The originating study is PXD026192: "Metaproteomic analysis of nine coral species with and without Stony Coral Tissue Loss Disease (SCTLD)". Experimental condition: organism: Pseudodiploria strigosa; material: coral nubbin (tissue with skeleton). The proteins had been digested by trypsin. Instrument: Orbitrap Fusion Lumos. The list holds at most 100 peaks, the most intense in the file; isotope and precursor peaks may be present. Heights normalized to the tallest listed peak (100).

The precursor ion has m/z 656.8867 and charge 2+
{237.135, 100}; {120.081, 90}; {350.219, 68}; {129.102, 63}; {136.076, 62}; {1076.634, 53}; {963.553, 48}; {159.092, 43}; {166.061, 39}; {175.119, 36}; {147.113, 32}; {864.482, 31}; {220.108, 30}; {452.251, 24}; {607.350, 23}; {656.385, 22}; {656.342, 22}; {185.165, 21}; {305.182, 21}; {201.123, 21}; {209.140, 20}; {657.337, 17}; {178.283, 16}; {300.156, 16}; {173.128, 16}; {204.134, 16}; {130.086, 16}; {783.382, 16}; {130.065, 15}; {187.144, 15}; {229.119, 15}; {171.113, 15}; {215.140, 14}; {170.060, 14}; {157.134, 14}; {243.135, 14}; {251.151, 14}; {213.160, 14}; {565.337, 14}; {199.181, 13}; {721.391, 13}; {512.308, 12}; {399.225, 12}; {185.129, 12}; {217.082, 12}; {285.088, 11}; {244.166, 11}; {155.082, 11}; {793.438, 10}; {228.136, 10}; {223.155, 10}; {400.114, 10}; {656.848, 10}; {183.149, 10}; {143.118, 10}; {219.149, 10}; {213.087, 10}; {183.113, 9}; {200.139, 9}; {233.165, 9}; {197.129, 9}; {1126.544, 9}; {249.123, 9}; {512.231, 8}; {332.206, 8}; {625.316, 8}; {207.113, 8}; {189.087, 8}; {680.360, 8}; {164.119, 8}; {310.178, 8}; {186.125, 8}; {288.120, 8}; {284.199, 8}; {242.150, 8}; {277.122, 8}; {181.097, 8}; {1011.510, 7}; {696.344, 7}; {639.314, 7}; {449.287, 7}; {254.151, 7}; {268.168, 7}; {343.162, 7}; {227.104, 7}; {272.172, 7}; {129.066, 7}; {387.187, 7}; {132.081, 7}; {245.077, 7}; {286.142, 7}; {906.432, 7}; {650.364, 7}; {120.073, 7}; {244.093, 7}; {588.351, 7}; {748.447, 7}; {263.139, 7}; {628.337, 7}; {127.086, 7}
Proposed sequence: VHLIGIDLFTGK [0.99]
PTMs: none
Elemental formula: C62H101N15O16
Theoretical neutral mass: 1311.7551 Da
Precursor error: +2.9 ppm
Marked peaks: 120.081 imm F, 129.102 y1-H2O+, 130.086 y1-NH3+, 147.113 y1+, 186.125 y2-H2O+, 204.134 y2+, 209.140 a2+, 237.135 b2+, 284.199 int(LIG), 286.142 int(GID), 305.182 y3+, 332.206 b3-H2O+, 350.219 b3+, 399.225 int(IGID), 452.251 y4+, 565.337 y5+, 607.350 y11++, 680.360 y6+, 793.438 y7+, 963.553 y9+, 1076.634 y10+